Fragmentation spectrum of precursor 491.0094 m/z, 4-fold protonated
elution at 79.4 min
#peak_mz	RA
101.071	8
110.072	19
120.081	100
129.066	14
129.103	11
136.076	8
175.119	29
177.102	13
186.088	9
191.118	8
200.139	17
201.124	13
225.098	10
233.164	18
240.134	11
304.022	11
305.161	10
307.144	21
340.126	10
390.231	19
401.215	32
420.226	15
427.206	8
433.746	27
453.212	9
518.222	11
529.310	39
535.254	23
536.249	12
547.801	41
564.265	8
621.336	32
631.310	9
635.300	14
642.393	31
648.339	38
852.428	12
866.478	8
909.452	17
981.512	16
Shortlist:
#1 EKYDLAFLDSHIKPER: 99%
Modified residues: none
Elemental formula: C89H137N23O27
Calculated mass: 1960.0054 Da
Error: +1.6 ppm
Matched intensity: 66%
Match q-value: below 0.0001
Order taken from the database: E1-A6, P14-E15
What each peak is:
175.119  y1
401.215  y3
529.310  y4
642.393  y5
390.231  y6²⁺
866.478  y7
433.746  y7²⁺
981.512  y8
547.801  y9²⁺
621.336  y10²⁺
648.339  y11-NH3²⁺
240.134  b2-H2O
518.222  b4-H2O
631.310  b5-H2O
225.098  internal SH
340.126  internal DSH
453.212  internal LDSH
110.072  H immonium
120.081  F immonium
136.076  Y immonium

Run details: The biological source of the sample is Helicobacter cinaedi CCUG 18818 = ATCC BAA-847. Proteome of Helicobacter cinaedi strain BAA-847 was profiled under standard culture conditions and after 24 h infection of M1-type macrophages derived from donor blood, to find proteins linked to pathogenicity and foam cell formation. Sample details: strain: ATCC BAA-847. The proteins had been digested by trypsin. The instrument in this experiment was Q Exactive HF.